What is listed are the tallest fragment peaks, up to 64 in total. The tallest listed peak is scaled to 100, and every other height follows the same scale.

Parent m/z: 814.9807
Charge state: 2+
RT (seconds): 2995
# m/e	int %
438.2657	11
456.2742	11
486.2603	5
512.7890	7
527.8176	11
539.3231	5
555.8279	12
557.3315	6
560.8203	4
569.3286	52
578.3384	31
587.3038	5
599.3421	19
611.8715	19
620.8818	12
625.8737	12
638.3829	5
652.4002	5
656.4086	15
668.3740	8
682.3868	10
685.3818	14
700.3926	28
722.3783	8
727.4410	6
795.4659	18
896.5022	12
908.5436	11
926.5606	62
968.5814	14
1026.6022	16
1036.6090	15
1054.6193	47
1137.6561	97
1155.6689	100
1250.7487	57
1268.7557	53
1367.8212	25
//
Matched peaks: b10 1155.6689 | b10-H2O 1137.6561 | b8 926.5606 | b11-H2O 1250.7487 | b11 1268.7557 | b10-H2O²⁺ 569.3286 | b9 1054.6193 | b10²⁺ 578.3384 | b6 700.3926 | b12 1367.8212 | b5 599.3421 | b7-H2O 795.4659 | b9-H2O 1036.6090 | b11-H2O²⁺ 625.8737 | b9²⁺ 527.8176 | b8-H2O 908.5436 | b6-H2O 682.3868 | y6-H2O 557.3315 | int(KDLE) 486.2603
What it could be:
  LKDLETLLQTIVTAA 99%
Calculated monoisotopic mass: 1627.9396 Da
Matched intensity: 78%
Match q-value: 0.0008
Neutral mass: 1627.947 Da
Stretches of unproven order: L1-E5, T13-A15

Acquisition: The sample was obtained from Arabidopsis thaliana. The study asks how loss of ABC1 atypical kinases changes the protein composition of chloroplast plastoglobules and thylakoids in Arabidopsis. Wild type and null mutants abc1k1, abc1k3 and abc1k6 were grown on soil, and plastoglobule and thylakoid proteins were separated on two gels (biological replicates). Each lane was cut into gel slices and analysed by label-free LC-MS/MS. Peptides were generated by digestion with trypsin. Analysis was carried out on Q Exactive.